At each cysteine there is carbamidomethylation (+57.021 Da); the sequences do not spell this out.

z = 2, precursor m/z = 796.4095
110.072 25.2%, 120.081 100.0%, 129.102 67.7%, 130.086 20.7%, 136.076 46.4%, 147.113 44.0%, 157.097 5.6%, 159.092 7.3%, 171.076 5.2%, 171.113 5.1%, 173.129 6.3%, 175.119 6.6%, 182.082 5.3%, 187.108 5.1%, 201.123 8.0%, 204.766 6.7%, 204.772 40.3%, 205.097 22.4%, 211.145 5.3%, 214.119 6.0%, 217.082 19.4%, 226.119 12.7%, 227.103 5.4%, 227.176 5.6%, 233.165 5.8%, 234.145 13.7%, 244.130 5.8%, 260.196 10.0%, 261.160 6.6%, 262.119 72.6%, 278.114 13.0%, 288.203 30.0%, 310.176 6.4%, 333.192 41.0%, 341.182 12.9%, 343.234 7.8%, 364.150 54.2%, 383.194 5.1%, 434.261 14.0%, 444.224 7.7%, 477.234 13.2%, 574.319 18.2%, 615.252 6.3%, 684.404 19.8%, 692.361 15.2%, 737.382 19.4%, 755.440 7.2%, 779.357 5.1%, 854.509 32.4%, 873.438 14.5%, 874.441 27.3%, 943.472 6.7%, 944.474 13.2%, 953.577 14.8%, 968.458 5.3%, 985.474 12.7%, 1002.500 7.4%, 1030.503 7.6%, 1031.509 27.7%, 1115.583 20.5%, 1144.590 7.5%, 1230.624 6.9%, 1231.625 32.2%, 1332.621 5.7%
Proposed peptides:
1) TDFLIQHYGEGALK	0.99
PTMs: none | Elemental formula: C73H110N18O22 | Precursor error: +0.2 ppm | Explained intensity: 45% | Bonds covered: 9 of 13 | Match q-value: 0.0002
Peak assignments: {"110.07": "imm(H)", "120.08": "imm(F)", "129.10": "y1-H2O", "130.09": "y1-NH3", "136.08": "imm(Y)", "147.11": "y1", "217.08": "b2", "260.20": "y2", "364.15": "b3", "477.23": "b4", "574.32": "y6", "737.38": "y7", "874.44": "y8", "985.47": "y9-NH3", "1002.50": "y9", "1115.58": "y10", "1332.62": "b12"}

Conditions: Protease used: trypsin. Acquired on Q Exactive.